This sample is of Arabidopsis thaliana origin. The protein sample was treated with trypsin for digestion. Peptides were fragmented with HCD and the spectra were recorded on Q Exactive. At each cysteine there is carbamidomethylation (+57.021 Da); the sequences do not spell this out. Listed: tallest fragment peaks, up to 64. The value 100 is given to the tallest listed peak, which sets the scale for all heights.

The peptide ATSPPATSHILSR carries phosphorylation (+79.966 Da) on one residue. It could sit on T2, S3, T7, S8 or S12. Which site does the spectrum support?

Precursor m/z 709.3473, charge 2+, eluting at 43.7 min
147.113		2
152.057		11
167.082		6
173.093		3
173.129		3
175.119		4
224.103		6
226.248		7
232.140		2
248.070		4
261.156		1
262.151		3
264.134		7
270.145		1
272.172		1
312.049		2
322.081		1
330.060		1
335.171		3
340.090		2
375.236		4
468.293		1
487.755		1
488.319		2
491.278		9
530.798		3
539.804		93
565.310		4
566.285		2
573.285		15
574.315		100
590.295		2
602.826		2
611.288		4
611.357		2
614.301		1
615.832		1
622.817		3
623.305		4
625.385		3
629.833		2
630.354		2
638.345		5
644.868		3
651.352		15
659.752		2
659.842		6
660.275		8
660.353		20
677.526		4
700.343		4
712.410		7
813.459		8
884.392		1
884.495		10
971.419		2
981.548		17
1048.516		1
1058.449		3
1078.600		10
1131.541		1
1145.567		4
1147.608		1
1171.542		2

The site turns out to be S3: ATS[Phospho]PPATSHILSR. The modification must be on S3, not on T2, to fit b2 at 173.093 and y11++ at 623.305. The signal assigned to y10++ at 539.804, y8 at 884.495 and y9 at 981.548 is compatible with S3 and not with T7. Evidence: y10++ at 539.804, y8 at 884.495 and y9 at 981.548. Fits S3. Does not fit S8.

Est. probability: 99%
Fragment assignments:
b2: 173.09
y1: 175.12
y2: 262.15
int PAT: 270.15
b3-H2O: 322.08
b3: 340.09
y3: 375.24
y4: 488.32
y9++: 491.28
y10-H2O++: 530.80
y10++: 539.80
y11-H3PO4++: 574.32
y11-H2O++: 614.30
y11++: 623.31
precursor-H3PO4++: 660.35
precursor-H2O++: 700.34
y6: 712.41
y7: 813.46
y8: 884.50
y9: 981.55
y10: 1078.60